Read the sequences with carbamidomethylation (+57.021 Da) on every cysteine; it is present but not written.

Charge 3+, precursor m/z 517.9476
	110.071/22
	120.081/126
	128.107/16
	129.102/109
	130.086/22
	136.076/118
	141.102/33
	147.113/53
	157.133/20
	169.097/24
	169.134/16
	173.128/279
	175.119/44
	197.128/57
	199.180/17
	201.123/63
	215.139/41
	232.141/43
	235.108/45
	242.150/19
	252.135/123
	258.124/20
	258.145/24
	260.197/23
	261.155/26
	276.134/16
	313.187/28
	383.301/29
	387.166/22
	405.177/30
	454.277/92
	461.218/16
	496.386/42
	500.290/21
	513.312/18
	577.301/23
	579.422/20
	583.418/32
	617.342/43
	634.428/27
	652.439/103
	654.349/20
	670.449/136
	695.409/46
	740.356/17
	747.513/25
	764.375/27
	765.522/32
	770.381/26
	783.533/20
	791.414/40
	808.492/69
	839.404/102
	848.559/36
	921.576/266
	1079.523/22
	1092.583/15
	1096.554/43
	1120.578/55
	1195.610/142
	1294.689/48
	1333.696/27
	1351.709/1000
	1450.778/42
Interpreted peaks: 175.12 [y1], 232.14 [y2], 839.40 [y7], 1096.55 [y9], 1195.61 [y10], 1294.69 [y11], 1351.71 [y12], 1450.78 [y13], 201.12 [b2], 258.15 [b3], 1079.52 [y9-NH3], 1333.70 [y12-H2O], 173.13 [a2], 235.11 [FS internal], 454.28 [VTRP internal], 120.08 [imm. F]
ID: TVGVVTRPFSFEGR
ID confidence: very high, 99%
Also possible: none in contention
Modified residues: none
Monoisotopic mass: 1550.8205 Da
Precursor error: +0.3 ppm
Intensity explained: 51%
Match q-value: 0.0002
Neutral mass: 1550.821 Da
Peptide ends: one end was not made by the enzyme

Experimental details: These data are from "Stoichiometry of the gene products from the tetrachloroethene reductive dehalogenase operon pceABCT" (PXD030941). Sonication lysis, ultracentrifugation into soluble and membrane fractions, RapiGest, reduction/alkylation, Trypsin/LysC digestion, C18 stage tip; nanoLC C18 150 min gradient on Orbitrap Exploris 480, DDA top10 HCD. The enzyme used for digestion was trypsin. Tandem mass spectra were obtained on Orbitrap Exploris 480.